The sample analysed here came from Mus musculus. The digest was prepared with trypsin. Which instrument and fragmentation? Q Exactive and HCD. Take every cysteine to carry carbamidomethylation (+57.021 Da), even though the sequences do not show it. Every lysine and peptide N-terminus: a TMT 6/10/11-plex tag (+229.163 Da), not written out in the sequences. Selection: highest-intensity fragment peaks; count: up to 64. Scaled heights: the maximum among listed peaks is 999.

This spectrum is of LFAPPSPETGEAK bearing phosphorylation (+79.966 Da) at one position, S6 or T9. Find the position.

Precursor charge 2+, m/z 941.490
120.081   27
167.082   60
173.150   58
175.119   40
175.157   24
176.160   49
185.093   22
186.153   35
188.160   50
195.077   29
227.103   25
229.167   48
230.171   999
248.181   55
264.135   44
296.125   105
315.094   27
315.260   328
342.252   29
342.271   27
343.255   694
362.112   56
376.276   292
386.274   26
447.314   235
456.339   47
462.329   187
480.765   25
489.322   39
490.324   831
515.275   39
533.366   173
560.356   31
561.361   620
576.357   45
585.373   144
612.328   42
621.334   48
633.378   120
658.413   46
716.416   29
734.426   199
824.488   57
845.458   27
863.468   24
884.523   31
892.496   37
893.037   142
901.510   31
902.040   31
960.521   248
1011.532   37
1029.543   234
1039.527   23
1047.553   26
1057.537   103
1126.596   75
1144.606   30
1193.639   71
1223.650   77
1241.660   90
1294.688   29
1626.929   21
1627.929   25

The signal assigned to y7^2 at 480.765, y5 at 734.426 and y7 at 960.521 is compatible with S6 and not with T9. The location is S6: LFAPPS[Phospho]PETGEAK.

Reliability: 99%
What each peak is:
y1	376.276
y2	447.314
y3	576.357
y4	633.378
y5	734.426
y6	863.468
y7	960.521
y7^2	480.765
b1	343.255
b2	490.324
b3	561.361
b4	658.413
y5-H2O	716.416
y6-H2O	845.458
y8-H3PO4	1029.543
y8-H3PO4^2	515.275
y9-H3PO4	1126.596
y10-H3PO4	1223.650
y10-H3PO4^2	612.328
y11-H3PO4	1294.688
b6-H3PO4	824.488
a1	315.260
a2	462.329
a3	533.366
int(PE)	227.103
int(PPS[Phospho])	362.112
imm(F)	120.081
tag ion	230.171